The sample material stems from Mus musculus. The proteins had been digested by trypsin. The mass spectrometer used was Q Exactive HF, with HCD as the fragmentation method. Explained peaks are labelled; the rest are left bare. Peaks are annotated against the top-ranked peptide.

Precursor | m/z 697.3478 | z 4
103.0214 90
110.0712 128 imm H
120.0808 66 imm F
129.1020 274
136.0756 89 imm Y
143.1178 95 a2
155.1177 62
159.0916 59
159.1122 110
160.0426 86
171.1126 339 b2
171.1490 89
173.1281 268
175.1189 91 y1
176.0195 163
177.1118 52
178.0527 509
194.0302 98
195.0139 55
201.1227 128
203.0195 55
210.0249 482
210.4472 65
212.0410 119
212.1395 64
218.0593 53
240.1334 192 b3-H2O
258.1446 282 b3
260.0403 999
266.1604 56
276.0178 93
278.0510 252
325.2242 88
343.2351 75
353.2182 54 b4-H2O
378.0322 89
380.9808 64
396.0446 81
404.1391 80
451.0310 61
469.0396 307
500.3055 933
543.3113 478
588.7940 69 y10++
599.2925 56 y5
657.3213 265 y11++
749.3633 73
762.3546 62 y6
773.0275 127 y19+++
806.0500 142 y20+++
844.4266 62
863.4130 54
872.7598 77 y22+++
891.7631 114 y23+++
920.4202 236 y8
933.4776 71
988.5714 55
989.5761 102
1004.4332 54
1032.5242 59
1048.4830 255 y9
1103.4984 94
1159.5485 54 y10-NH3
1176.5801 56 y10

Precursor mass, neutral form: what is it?
Using (m/z − 1.00728) × 4, the mass is 2785.362 Da.

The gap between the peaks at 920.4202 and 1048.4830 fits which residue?
The separation is 128.0628, consistent with glutamine (Q) at residue mass 128.0586.

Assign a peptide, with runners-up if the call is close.
LGSLVENNERVFDHKQGTYGGYFR (confidence 99%)

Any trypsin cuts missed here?
2, on the C-terminal side of R10 and K15.

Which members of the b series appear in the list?
b2 and b3.

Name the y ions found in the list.
y1, y5, y6, y8, y9, y10, y11, y19, y20, y22 and y23.